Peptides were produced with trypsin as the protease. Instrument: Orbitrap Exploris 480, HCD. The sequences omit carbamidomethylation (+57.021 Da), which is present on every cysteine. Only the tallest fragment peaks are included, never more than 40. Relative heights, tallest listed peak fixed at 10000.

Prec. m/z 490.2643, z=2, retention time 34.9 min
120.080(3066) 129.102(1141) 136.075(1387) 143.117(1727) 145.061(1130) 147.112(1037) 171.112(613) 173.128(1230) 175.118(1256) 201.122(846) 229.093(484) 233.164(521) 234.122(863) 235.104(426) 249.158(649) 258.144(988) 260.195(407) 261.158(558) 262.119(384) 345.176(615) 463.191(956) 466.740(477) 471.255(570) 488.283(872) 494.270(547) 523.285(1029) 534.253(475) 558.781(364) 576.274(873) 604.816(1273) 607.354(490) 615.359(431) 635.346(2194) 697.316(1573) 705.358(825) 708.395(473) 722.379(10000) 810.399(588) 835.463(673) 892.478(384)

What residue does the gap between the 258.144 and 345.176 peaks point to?
With a residue mass of 87.032, serine (S) matches the gap of 87.032.

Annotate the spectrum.
147.112: y1
260.195: y2
488.283: y4
635.346: y5
722.379: y6
835.463: y7
892.478: y8
145.061: b2
258.144: b3
345.176: b4
129.102: y1-H2O
471.255: y4-NH3
705.358: y6-NH3
143.117: int(GI-CO)
171.112: int(GI)
173.128: int(IS-CO)
201.122: int(IS)
229.093: int(NN)
234.122: int(FN-CO)
235.104: int(SF)
262.119: int(FN)
463.191: int(SFNN)
120.080: F immonium

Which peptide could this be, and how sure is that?
SGISFNNLK - confident